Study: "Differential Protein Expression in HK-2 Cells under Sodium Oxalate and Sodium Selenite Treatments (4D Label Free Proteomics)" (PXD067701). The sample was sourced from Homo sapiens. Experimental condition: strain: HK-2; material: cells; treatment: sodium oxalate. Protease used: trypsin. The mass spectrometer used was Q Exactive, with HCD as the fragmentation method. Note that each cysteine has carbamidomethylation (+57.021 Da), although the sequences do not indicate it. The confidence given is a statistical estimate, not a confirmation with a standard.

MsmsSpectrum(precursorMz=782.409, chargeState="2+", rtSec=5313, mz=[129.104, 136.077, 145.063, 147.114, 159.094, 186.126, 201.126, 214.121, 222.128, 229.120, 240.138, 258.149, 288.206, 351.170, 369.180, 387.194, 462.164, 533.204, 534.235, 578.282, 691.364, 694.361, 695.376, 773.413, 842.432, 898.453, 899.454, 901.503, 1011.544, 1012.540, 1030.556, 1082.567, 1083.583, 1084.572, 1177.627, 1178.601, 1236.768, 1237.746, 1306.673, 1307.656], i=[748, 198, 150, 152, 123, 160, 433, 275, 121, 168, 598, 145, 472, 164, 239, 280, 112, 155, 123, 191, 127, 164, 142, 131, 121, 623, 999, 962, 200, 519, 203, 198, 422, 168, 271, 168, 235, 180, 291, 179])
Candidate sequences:
1) EKEFEPLLNWMK	confident, 99%
Mods: none
Molecular formula: C73H110N16O20S
Calculated monoisotopic mass: 1562.7803 Da
Bond coverage: 7 of 11
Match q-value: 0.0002
Source protein: Endoplasmin (HSP90B1, P14625)
Position in protein: 612-623
Neutral mass: 1562.803 Da
Peptide ends: one end was not made by the enzyme
Peak annotations: 147.114 [y1]; 578.282 [y4]; 691.364 [y5]; 901.503 [y7]; 1030.556 [y8]; 1177.627 [y9]; 1306.673 [y10]; 258.149 [b2]; 387.194 [b3]; 129.104 [y1-H2O]; 1012.540 [y8-H2O]; 240.138 [b2-H2O]; 369.180 [b3-H2O]; 1082.567 [b9-H2O]; 773.413 [precursor-H2O^2]; 159.094 [immonium W]